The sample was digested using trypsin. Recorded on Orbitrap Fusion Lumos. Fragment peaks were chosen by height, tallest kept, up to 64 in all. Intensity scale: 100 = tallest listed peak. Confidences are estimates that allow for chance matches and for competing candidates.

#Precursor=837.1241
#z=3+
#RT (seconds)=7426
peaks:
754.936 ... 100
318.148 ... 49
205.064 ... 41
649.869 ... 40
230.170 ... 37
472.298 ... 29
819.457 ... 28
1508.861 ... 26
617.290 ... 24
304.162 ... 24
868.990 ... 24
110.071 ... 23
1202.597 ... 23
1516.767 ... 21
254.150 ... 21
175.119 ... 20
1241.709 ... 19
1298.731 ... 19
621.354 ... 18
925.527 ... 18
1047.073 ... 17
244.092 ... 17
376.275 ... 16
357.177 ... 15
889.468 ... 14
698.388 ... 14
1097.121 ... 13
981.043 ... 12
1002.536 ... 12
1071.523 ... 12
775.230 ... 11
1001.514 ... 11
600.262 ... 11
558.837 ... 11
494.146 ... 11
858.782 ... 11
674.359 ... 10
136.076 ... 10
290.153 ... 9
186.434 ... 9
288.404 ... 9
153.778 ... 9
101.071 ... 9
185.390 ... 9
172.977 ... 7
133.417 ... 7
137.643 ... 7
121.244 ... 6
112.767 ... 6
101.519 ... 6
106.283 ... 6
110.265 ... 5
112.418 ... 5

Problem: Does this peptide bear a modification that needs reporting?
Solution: Yes, namely oxidation on M1 and a TMT 6/10/11-plex tag on K16.

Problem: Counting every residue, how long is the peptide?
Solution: The peptide has 21 residues.

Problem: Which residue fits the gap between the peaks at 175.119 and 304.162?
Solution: The gap is 129.043, which matches glutamate (E), residue mass 129.043.

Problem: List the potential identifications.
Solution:
#1 M(+15.99)GLVDQLVEPLGPGLK(+229.16)PSEER: very high, 99%

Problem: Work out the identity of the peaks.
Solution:
ion	m/z
imm Q	101.07
y_1	175.12
b_2	205.06
tag ion	230.17
int. DQ	244.09
b_3-CH4SO	254.15
a_3	290.15
y_2	304.16
b_3	318.15
int. DQL	357.18
y_5-NH3	600.26
y_5	617.29
y_9^2	621.35
y_10^2	649.87
y_12^2	754.94
y_13^2	819.46
y_14^2	868.99
y_15^2	925.53
y_16-NH3^2	981.04
y_17^2	1047.07
y_9	1241.71
y_10	1298.73
y_12	1508.86

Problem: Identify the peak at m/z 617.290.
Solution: m/z 617.290 corresponds to y_5, i.e. the last 5 residues (PSEER), charge 1+.

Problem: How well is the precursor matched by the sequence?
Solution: Since the calculated m/z is 837.1226, the error works out to +1.8 ppm.